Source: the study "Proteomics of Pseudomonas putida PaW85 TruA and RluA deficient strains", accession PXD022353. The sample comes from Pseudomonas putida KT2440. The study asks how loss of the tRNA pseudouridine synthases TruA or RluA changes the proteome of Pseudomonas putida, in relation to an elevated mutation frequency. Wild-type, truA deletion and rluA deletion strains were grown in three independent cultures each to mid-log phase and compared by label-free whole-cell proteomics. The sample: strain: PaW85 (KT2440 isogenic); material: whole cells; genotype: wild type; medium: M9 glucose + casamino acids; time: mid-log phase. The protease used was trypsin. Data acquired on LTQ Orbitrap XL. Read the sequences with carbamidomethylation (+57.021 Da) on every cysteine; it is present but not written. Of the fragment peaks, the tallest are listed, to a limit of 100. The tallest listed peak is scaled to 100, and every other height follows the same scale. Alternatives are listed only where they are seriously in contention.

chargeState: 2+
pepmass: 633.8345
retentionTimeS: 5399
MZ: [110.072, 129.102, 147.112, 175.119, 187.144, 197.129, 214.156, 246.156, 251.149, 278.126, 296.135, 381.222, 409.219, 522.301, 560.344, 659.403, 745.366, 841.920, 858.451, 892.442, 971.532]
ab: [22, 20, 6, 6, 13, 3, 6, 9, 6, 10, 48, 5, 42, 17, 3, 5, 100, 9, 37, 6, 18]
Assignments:
mz,ion
745.366,y7
296.135,b3
409.219,b4
858.451,y8
110.072,Imm-H
971.532,y9
522.301,b5
278.126,b3-H2O
246.156,y2
175.119,y1
251.149,HL internal
381.222,a4
Top candidate: ASHLLPMAAEAR - 90%
Modified residues: none | Molecular formula: C54H91N17O16S | Calculated mass: 1265.6550 Da | Precursor error: -0.5 ppm | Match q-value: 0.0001 | Taxon: Pseudomonas putida